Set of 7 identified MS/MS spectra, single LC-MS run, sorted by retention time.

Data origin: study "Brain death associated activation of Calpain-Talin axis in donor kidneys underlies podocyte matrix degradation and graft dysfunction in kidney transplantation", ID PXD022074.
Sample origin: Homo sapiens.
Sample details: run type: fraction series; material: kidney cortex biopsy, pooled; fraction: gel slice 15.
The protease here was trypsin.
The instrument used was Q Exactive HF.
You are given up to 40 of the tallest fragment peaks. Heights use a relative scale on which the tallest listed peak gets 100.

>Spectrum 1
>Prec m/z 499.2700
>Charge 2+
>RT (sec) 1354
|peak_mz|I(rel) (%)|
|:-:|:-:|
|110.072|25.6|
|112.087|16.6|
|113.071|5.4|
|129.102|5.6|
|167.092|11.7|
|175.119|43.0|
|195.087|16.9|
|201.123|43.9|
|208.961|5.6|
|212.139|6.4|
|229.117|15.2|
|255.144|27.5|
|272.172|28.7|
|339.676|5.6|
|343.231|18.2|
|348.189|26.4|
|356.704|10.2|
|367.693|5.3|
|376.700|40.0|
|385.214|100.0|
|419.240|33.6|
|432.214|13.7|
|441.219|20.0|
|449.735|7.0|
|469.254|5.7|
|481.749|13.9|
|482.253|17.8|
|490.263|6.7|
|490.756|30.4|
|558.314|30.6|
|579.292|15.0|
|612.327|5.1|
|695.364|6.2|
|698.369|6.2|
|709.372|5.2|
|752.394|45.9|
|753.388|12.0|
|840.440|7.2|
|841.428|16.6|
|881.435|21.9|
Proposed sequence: VEGHRFPR (prob. 99%)
Peak annotations: 175.119: y1, 272.172: y2, 419.240: y3, 356.704: y5²⁺, 385.214: y6²⁺, 449.735: y7²⁺, 229.117: b2, 255.144: y2-NH3, 558.314: y4-NH3, 348.189: y5-NH3²⁺, 752.394: y6-NH3, 376.700: y6-NH3²⁺, 881.435: y7-NH3, 441.219: y7-NH3²⁺, 201.123: a2, 490.263: prec-H2O²⁺, 490.756: prec-NH3²⁺, 167.092: internal-GH-CO, 195.087: internal-GH, 110.072: H immonium, 112.087: R-NH3 immonium

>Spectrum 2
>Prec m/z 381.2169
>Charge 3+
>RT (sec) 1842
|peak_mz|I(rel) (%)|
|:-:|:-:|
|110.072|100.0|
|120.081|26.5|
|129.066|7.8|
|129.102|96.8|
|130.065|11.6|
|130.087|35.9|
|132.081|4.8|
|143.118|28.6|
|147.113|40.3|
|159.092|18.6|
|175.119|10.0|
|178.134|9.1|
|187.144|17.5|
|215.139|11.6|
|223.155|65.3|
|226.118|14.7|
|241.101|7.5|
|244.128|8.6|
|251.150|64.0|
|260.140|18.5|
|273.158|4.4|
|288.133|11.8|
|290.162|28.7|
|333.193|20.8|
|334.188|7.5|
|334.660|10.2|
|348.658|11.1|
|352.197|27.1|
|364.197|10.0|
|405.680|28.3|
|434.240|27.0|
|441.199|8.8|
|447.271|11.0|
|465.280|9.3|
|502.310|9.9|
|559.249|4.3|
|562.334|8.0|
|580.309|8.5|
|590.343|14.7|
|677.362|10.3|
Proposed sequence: HITLDKTWK (prob. 99%)
Peak annotations: 147.113: y1, 333.193: y2, 434.240: y3, 562.334: y4, 677.362: y5, 251.150: b2, 352.197: b3, 465.280: b4, 580.309: b5, 129.102: y1-H2O, 130.087: y1-NH3, 273.158: y4-NH3²⁺, 334.188: b3-H2O, 447.271: b4-H2O, 223.155: a2, 187.144: internal-IT-CO, 215.139: internal-IT, 244.128: internal-DK, 260.140: internal-TW-CO, 288.133: internal-TW, 110.072: H immonium, 159.092: W immonium

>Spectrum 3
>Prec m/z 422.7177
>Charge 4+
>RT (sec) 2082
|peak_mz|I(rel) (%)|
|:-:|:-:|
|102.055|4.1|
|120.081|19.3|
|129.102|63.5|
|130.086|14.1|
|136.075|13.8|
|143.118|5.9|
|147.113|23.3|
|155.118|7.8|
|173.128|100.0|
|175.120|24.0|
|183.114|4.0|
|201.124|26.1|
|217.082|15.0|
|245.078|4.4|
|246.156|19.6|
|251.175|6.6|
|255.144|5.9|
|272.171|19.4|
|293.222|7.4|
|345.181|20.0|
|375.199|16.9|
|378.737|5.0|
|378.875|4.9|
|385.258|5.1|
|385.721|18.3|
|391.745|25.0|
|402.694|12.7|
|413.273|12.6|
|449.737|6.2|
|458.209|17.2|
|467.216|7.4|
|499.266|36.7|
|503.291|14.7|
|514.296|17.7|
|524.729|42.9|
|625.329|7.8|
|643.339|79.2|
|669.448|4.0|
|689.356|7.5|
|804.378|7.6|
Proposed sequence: LKLDGLDEDGEKEAR (prob. 99%)
Peak annotations: 175.120: y1, 246.156: y2, 375.199: y3, 503.291: y4, 689.356: y6, 345.181: y6²⁺, 804.378: y7, 402.694: y7²⁺, 467.216: y8²⁺, 524.729: y9²⁺, 458.209: y8-H2O²⁺, 102.055: E immonium

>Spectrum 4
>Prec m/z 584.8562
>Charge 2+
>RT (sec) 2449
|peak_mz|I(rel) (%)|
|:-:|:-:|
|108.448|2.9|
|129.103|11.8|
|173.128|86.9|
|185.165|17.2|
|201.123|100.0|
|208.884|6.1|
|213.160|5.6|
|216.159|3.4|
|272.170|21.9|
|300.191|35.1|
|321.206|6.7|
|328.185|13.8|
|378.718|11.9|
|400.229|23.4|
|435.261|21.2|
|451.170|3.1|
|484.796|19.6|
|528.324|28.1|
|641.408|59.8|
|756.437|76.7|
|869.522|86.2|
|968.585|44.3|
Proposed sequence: SLVLDLKQPR (prob. 99%)
Peak annotations: 272.170: y2, 400.229: y3, 528.324: y4, 641.408: y5, 321.206: y5²⁺, 756.437: y6, 378.718: y6²⁺, 869.522: y7, 435.261: y7²⁺, 968.585: y8, 484.796: y8²⁺, 201.123: b2, 300.191: b3, 173.128: a2, 185.165: internal-LV-CO, 213.160: internal-LV, 328.185: internal-VLD

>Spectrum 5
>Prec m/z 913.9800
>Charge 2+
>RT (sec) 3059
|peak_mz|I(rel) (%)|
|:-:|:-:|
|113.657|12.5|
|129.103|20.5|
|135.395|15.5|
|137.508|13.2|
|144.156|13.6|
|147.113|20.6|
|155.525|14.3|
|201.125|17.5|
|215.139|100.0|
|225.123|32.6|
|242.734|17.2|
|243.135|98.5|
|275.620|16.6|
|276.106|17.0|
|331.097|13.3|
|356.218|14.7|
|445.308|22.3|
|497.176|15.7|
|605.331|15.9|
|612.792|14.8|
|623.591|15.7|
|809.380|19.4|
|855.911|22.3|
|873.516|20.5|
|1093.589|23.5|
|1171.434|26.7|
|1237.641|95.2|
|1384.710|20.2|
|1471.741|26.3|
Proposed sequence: EIISFGSGYGGNSLLGKK (prob. 90%)
Peak annotations: 147.113: y1, 445.308: y4, 873.516: y9, 1093.589: y11, 1237.641: y13, 1384.710: y14, 1471.741: y15, 243.135: b2, 356.218: b3, 129.103: y1-H2O, 225.123: b2-H2O, 215.139: a2

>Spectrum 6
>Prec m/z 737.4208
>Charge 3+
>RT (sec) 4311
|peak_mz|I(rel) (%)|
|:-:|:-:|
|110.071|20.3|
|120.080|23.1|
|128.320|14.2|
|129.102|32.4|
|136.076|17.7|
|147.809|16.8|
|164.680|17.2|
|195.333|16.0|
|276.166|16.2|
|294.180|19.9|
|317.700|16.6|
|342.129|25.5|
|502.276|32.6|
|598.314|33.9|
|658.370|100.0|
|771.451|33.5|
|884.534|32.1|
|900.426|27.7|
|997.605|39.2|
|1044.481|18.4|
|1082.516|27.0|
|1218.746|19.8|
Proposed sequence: STKEIPDEISILLLGVAHFK (prob. 90%)
Peak annotations: 294.180: y2, 502.276: y4, 658.370: y6, 771.451: y7, 884.534: y8, 997.605: y9, 900.426: b8, 129.102: y1-H2O, 598.314: b11-H2O²⁺, 342.129: internal-PDE, 110.071: H immonium, 120.080: F immonium

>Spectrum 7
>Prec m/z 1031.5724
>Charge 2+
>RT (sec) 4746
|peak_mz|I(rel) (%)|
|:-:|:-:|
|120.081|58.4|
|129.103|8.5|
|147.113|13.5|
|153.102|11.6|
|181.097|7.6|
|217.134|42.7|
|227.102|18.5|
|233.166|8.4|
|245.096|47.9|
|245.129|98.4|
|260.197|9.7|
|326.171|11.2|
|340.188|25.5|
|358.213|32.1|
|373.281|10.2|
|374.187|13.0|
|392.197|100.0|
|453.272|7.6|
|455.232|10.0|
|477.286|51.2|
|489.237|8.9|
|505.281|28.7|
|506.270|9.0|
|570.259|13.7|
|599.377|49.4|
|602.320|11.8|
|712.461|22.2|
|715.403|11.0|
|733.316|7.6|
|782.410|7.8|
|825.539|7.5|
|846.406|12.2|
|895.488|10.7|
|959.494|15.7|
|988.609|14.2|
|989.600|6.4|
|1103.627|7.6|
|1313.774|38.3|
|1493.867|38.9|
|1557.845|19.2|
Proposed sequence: FPFIPM[+15.9949]PLDYILPELLK (prob. 99%)
Peak annotations: 147.113: y1, 260.197: y2, 373.281: y3, 599.377: y5, 712.461: y6, 825.539: y7, 988.609: y8, 1103.627: y9, 1313.774: y11, 245.129: b2, 392.197: b3, 505.281: b4, 129.103: y1-H2O, 1493.867: y13-CH4SO, 374.187: b3-H2O, 217.134: a2, 477.286: a4, 227.102: internal-PE, 245.096: internal-PM[+15.9949], 326.171: internal-PLD, 340.188: internal-LPE, 358.213: internal-PFI, 453.272: internal-ILPE, 455.232: internal-IPM[+15.9949]P, 489.237: internal-PLDY, 570.259: internal-PM[+15.9949]PLD, 602.320: internal-PLDYI, 715.403: internal-PLDYIL, 120.081: F immonium